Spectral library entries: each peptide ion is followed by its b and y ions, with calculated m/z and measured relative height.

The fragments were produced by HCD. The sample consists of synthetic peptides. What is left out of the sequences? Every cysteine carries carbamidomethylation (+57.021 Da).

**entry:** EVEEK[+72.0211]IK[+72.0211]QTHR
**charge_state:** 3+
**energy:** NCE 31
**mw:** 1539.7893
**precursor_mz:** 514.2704
156.593 / 16 "y2^2+"
175.119 / 999 "y1"
207.116 / 4 "y3^2+"
229.118 / 235 "b2"
271.146 / 101 "y4^2+"
312.178 / 815 "y2"
358.161 / 38 "b3"
371.204 / 802 "y5^2+"
413.226 / 593 "y3"
427.746 / 502 "y6^2+"
487.203 / 33 "b4"
527.804 / 704 "y7^2+"
541.284 / 679 "y4"
592.325 / 302 "y8^2+"
656.846 / 532 "y9^2+"
687.320 / 8 "b5"
706.381 / 76 "y10^2+"
741.400 / 917 "y5"
854.484 / 489 "y6"

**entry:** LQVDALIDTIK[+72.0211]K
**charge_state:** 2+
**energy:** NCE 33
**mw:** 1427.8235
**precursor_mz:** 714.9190
147.113 / 176 "y1"
242.150 / 999 "b2"
341.218 / 78 "b3"
347.229 / 398 "y2"
456.245 / 50 "b4"
460.313 / 102 "y3"
527.282 / 39 "b5"
561.361 / 175 "y4"
640.366 / 37 "b6"
676.388 / 360 "y5"
789.472 / 354 "y6"
902.556 / 181 "y7"
973.593 / 176 "y8"
1088.620 / 516 "y9"
1187.688 / 593 "y10"

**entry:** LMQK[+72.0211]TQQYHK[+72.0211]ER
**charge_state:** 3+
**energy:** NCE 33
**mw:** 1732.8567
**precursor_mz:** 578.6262
175.119 / 691 "y1"
245.132 / 271 "b2"
304.162 / 281 "y2"
373.190 / 149 "b3"
504.278 / 696 "y3"
530.762 / 257 "y7^2+"
581.286 / 703 "y8^2+"
641.337 / 999 "y4"
681.344 / 793 "y9^2+"
745.373 / 163 "y10^2+"
802.413 / 184 "b6"
804.400 / 686 "y5"
810.894 / 264 "y11^2+"
932.458 / 664 "y6"
1060.517 / 393 "y7"
1161.565 / 819 "y8"

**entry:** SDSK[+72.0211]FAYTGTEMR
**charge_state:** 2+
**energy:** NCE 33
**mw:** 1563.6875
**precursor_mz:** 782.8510
175.119 / 164 "y1"
203.066 / 92 "b2"
290.098 / 28 "b3"
306.159 / 178 "y2"
435.202 / 33 "y3"
490.214 / 63 "b4"
536.250 / 23 "y4"
593.271 / 221 "y5"
637.283 / 25 "b5"
694.319 / 409 "y6"
708.320 / 15 "b6"
857.382 / 579 "y7"
928.419 / 947 "y8"
1075.488 / 999 "y9"
1275.604 / 76 "y10"
1362.636 / 60 "y11"

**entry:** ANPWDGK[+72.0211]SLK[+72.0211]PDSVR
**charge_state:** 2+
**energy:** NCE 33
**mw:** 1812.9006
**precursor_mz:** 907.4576
175.119 / 158 "y1"
186.087 / 181 "b2"
274.187 / 34 "y2"
283.140 / 48 "b3"
361.219 / 318 "y3"
476.246 / 29 "y4"
487.269 / 22 "y8^2+"
573.299 / 999 "y5"
584.246 / 22 "b5"
641.268 / 16 "b6"
766.391 / 22 "y12^2+"
773.415 / 355 "y6"
814.918 / 379 "y13^2+"
841.384 / 47 "b7"
886.499 / 277 "y7"
973.531 / 771 "y8"
1041.500 / 18 "b9"
1173.647 / 161 "y9"
1230.669 / 651 "y10"
1241.616 / 31 "b10"
1345.696 / 736 "y11"
1531.775 / 197 "y12"
1628.828 / 85 "y13"

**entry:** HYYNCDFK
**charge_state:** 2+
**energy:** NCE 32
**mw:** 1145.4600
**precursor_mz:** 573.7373
147.113 / 999 "y1"
289.622 / 12 "b4^2+"
294.181 / 602 "y2"
301.130 / 892 "b2"
369.637 / 10 "b5^2+"
409.208 / 80 "y3"
464.193 / 144 "b3"
505.208 / 10 "y7^2+"
569.239 / 121 "y4"
578.236 / 132 "b4"
683.282 / 136 "y5"
738.266 / 24 "b5"
846.345 / 489 "y6"
853.293 / 450 "b6"
1000.362 / 54 "b7"
1009.408 / 500 "y7"

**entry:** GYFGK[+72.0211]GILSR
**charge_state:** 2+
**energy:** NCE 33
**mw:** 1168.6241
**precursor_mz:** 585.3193
175.119 / 400 "y1"
221.092 / 150 "b2"
262.151 / 127 "y2"
368.160 / 33 "b3"
373.232 / 72 "y6^2+"
375.235 / 234 "y3"
425.182 / 18 "b4"
475.277 / 51 "y8^2+"
488.319 / 64 "y4"
498.263 / 74 "b9^2+"
545.341 / 717 "y5"
682.320 / 81 "b6"
745.457 / 221 "y6"
802.478 / 999 "y7"
949.547 / 528 "y8"

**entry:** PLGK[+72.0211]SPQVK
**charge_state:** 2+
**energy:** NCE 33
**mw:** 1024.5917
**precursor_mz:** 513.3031
147.113 / 288 "y1"
211.144 / 179 "b2"
246.181 / 145 "y2"
268.166 / 64 "b3"
464.777 / 46 "y8^2+"
468.282 / 56 "b4"
471.293 / 338 "y4"
555.314 / 159 "b5"
558.325 / 212 "y5"
758.441 / 60 "y6"
780.425 / 75 "b7"
815.462 / 999 "y7"
928.546 / 416 "y8"

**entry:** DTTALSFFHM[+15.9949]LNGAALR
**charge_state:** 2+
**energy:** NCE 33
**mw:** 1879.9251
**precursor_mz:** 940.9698
175.119 / 530 "y1"
217.082 / 263 "b2"
288.203 / 144 "y2"
318.130 / 516 "b3"
359.240 / 184 "y3"
389.167 / 999 "b4"
430.277 / 77 "y4"
487.299 / 401 "y5"
499.764 / 310 "y9^2+"
502.251 / 299 "b5"
573.298 / 109 "y10^2+"
584.261 / 30 "b10^2+"
589.283 / 204 "b6"
601.342 / 509 "y6"
646.832 / 96 "y11^2+"
690.348 / 219 "y12^2+"
714.426 / 821 "y7"
736.351 / 57 "b7"
746.890 / 134 "y13^2+"
782.409 / 81 "y14^2+"
832.932 / 61 "y15^2+"
861.461 / 410 "y8"
883.420 / 62 "b8"
998.520 / 679 "y9"
1020.479 / 208 "b9"
1145.588 / 484 "y10"
1167.514 / 52 "b10"
1292.657 / 298 "y11"
1379.689 / 515 "y12"
1492.773 / 186 "y13"
1563.810 / 69 "y14"

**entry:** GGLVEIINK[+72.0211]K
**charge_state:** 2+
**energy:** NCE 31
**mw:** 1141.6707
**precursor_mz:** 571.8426
115.050 / 37 "b2"
147.113 / 374 "y1"
228.134 / 999 "b3"
327.203 / 98 "b4"
347.229 / 94 "y2"
456.245 / 270 "b5"
458.279 / 136 "y7^2+"
461.272 / 367 "y3"
498.790 / 23 "b9^2+"
569.329 / 90 "b6"
574.356 / 366 "y4"
687.440 / 371 "y5"
816.483 / 812 "y6"
915.551 / 263 "y7"
996.572 / 12 "b9"

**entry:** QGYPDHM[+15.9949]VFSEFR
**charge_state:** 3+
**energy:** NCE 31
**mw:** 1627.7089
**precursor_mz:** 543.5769
175.119 / 685 "y1"
186.087 / 168 "b2"
226.119 / 52 "y3^2+"
269.635 / 37 "y4^2+"
322.187 / 870 "y2"
349.151 / 116 "b3"
423.166 / 117 "b7^2+"
451.230 / 231 "y3"
466.221 / 40 "y7^2+"
534.750 / 266 "y8^2+"
538.262 / 999 "y4"
640.790 / 529 "y10^2+"
685.330 / 940 "y5"
722.322 / 100 "y11^2+"
784.399 / 414 "y6"
931.434 / 202 "y7"
1068.493 / 33 "y8"
1183.520 / 18 "y9"

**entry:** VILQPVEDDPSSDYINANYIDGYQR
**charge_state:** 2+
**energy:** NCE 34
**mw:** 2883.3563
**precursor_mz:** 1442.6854
175.119 / 179 "y1"
213.160 / 552 "b2"
303.178 / 58 "y2"
326.244 / 162 "b3"
454.302 / 66 "b4"
523.262 / 999 "y4"
638.289 / 222 "y5"
751.373 / 122 "y6"
914.437 / 132 "y7"
1028.480 / 135 "y8"
1099.517 / 120 "y9"
1213.560 / 244 "y10"
1326.644 / 107 "y11"
1489.707 / 159 "y12"
1604.734 / 56 "y13"
1875.851 / 224 "y16"

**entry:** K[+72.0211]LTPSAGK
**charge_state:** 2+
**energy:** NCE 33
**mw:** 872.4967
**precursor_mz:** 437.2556
147.113 / 782 "y1"
181.605 / 194 "y4^2+"
204.134 / 290 "y2"
275.171 / 284 "y3"
280.656 / 82 "y6^2+"
314.207 / 347 "b2"
362.203 / 213 "y4"
415.255 / 309 "b3"
459.256 / 999 "y5"
560.304 / 935 "y6"
673.388 / 330 "y7"

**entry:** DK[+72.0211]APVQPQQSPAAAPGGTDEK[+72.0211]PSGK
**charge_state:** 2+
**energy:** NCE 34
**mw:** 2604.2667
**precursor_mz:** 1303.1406
204.134 / 38 "y2"
316.150 / 221 "b2"
387.187 / 384 "b3"
388.219 / 447 "y4"
484.240 / 62 "b4"
583.309 / 77 "b5"
588.335 / 119 "y5"
711.367 / 113 "b6"
717.378 / 123 "y6"
899.434 / 38 "y18^2+"
947.961 / 39 "y19^2+"
990.474 / 56 "y9"
1047.495 / 154 "y10"
1144.548 / 999 "y11"
1145.569 / 348 "y23^2+"
1215.585 / 201 "y12"
1286.622 / 61 "y13"
1357.659 / 57 "y14"
1454.712 / 312 "y15"
1541.744 / 117 "y16"
1894.914 / 134 "y19"